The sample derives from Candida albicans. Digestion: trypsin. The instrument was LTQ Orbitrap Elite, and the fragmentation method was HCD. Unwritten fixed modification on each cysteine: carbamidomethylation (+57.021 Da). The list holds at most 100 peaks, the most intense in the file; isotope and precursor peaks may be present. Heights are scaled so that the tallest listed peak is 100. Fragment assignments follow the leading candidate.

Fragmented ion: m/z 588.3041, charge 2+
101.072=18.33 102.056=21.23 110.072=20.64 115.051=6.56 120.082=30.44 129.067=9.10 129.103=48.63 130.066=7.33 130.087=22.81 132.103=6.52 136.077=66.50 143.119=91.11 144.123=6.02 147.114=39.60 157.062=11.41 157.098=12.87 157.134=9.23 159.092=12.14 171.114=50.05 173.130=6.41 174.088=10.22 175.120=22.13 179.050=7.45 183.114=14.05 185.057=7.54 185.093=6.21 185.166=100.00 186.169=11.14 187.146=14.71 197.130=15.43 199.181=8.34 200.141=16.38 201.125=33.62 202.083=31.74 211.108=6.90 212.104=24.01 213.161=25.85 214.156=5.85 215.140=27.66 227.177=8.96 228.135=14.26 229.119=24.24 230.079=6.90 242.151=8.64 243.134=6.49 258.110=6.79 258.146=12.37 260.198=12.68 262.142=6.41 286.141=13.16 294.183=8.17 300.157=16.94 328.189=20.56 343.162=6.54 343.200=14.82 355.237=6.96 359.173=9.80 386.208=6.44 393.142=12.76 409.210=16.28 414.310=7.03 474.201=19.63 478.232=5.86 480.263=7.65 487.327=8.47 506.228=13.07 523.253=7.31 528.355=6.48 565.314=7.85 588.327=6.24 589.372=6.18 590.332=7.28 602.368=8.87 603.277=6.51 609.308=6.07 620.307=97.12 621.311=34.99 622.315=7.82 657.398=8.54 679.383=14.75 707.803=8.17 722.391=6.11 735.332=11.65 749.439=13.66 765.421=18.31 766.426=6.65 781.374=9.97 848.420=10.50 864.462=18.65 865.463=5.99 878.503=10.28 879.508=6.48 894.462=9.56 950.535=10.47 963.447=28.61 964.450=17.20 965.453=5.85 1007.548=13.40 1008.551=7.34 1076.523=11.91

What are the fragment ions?
147.114 -> y1, 262.142 -> y2, 409.210 -> y3, 523.253 -> y4, 620.307 -> y5, 735.332 -> y6, 848.420 -> y7, 963.447 -> y8, 1076.523 -> y9, 213.161 -> b2, 328.189 -> b3, 129.103 -> y1-H2O, 130.087 -> y1-NH3, 506.228 -> y4-NH3, 603.277 -> y5-NH3, 185.166 -> a2, 359.173 -> internal-PNF, 474.201 -> internal-DPNF, 120.082 -> F immonium, 186.169 -> a2 isotope, 621.311 -> y5 isotope, 622.315 -> y5 2nd isotope, 964.450 -> y8 isotope, 965.453 -> y8 2nd isotope

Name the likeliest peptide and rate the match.
VLDLDPNFDK (very strong, 99%)

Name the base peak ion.
The ion at m/z 185.166 is a2, corresponding to the first 2 residues (VL), charge 1+, minus CO.

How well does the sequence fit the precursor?
m/z calculated: 588.3008. Resulting error: +5.6 ppm.

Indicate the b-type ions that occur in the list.
b2 and b3.